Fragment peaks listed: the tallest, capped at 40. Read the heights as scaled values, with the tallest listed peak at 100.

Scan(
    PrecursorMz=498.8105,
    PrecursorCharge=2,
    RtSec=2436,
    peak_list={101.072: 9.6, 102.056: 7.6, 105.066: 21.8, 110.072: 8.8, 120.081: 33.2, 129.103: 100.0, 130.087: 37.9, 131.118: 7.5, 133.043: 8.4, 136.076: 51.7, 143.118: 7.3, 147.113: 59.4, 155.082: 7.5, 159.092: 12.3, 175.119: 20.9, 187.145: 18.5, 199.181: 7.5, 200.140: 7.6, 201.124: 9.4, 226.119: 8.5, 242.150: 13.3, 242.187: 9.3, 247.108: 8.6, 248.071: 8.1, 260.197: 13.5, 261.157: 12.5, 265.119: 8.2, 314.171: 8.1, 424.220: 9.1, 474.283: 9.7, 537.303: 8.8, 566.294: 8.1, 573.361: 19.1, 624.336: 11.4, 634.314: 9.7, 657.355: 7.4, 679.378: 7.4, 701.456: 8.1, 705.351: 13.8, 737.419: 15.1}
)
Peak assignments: y1-H2O 129.103, y1 147.113, y1-NH3 130.087, y5 573.361, b7 737.419, y2 260.197, b6 624.336, immonium Q 101.072, y2-H2O 242.187, internal AEL 314.171, y6 701.456, immonium E 102.056, a2 155.082
Matches:
1. (-17.03)-QALKAELLK (confidence 99%)
PTMs: cyclisation to pyroglutamate on the N-terminus
Monoisotopic mass: 995.6015 Da
Precursor error: +4.9 ppm
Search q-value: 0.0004
Protein match: Major antigen-like (LOC116302485, A0A6P8ILG1)
Measured neutral mass: 995.606 Da
Residues the ladder does not order: Q1-L3, A5-E6

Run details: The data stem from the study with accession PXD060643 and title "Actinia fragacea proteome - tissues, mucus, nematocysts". This sample is of Actinia fragacea origin. Sample conditions: extract: SDT buffer protein extract, trypsin digest. Proteins were digested with trypsin. Fragmentation by HCD; spectra measured on Q Exactive HF.